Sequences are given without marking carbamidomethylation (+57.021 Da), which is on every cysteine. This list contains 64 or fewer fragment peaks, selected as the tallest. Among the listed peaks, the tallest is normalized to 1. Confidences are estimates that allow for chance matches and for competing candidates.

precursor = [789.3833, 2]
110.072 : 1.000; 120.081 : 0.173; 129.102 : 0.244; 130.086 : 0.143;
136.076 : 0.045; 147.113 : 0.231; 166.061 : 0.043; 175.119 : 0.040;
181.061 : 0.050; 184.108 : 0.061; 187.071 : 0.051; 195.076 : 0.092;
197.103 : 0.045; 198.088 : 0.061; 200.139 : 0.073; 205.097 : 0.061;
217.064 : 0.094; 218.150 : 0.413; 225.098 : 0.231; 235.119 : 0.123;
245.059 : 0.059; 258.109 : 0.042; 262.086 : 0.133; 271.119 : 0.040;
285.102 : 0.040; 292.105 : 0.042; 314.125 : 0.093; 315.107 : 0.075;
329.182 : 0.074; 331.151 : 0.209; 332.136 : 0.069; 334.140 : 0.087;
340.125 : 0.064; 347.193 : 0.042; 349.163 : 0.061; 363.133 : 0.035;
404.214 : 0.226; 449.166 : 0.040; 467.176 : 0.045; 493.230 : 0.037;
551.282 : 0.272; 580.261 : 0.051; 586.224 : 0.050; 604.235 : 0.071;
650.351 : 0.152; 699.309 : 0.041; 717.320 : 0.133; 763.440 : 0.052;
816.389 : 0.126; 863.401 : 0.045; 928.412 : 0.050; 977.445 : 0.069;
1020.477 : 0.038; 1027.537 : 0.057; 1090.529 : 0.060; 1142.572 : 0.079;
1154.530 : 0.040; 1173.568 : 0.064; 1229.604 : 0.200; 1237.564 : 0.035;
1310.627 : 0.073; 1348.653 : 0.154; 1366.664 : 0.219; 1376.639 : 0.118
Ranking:
#1 NPHSDTYIVFGEAK	0.99
Modified residues: none | Molecular formula: C71H104N18O23 | Precursor error: -0.1 ppm | Matched intensity: 74% | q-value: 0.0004
Marked peaks:
110.072 : 1.000 Imm-H; 120.081 : 0.173 Imm-F; 129.102 : 0.244 y1-H2O; 130.086 : 0.143 y1-NH3;
136.076 : 0.045 Imm-Y; 147.113 : 0.231 y1; 166.061 : 0.043 unassigned; 175.119 : 0.040 unassigned;
181.061 : 0.050 unassigned; 184.108 : 0.061 a2; 187.071 : 0.051 internal GE; 195.076 : 0.092 b2-NH3;
197.103 : 0.045 internal HS-CO; 198.088 : 0.061 unassigned; 200.139 : 0.073 y2-H2O; 205.097 : 0.061 internal FG;
217.064 : 0.094 unassigned; 218.150 : 0.413 y2; 225.098 : 0.231 internal HS; 235.119 : 0.123 internal PH;
245.059 : 0.059 unassigned; 258.109 : 0.042 internal GEA; 262.086 : 0.133 unassigned; 271.119 : 0.040 unassigned;
285.102 : 0.040 unassigned; 292.105 : 0.042 unassigned; 314.125 : 0.093 unassigned; 315.107 : 0.075 unassigned;
329.182 : 0.074 y3-H2O; 331.151 : 0.209 b3-H2O; 332.136 : 0.069 b3-NH3; 334.140 : 0.087 internal FGE;
340.125 : 0.064 internal HSD; 347.193 : 0.042 y3; 349.163 : 0.061 b3; 363.133 : 0.035 unassigned;
404.214 : 0.226 y4; 449.166 : 0.040 unassigned; 467.176 : 0.045 internal SDTY; 493.230 : 0.037 internal DTYI;
551.282 : 0.272 y5; 580.261 : 0.051 unassigned; 586.224 : 0.050 unassigned; 604.235 : 0.071 unassigned;
650.351 : 0.152 y6; 699.309 : 0.041 unassigned; 717.320 : 0.133 unassigned; 763.440 : 0.052 y7;
816.389 : 0.126 unassigned; 863.401 : 0.045 unassigned; 928.412 : 0.050 b8; 977.445 : 0.069 unassigned;
1020.477 : 0.038 unassigned; 1027.537 : 0.057 y9; 1090.529 : 0.060 unassigned; 1142.572 : 0.079 y10;
1154.530 : 0.040 unassigned; 1173.568 : 0.064 unassigned; 1229.604 : 0.200 y11; 1237.564 : 0.035 unassigned;
1310.627 : 0.073 unassigned; 1348.653 : 0.154 y12-H2O; 1366.664 : 0.219 y12; 1376.639 : 0.118 unassigned

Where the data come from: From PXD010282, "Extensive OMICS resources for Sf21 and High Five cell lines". Organisms in this study: Spodoptera frugiperda and Trichoplusia ni. The proteins were cleaved with trypsin. Fragment m/z values are singly charged equivalents where a charge could be assigned, and as recorded otherwise.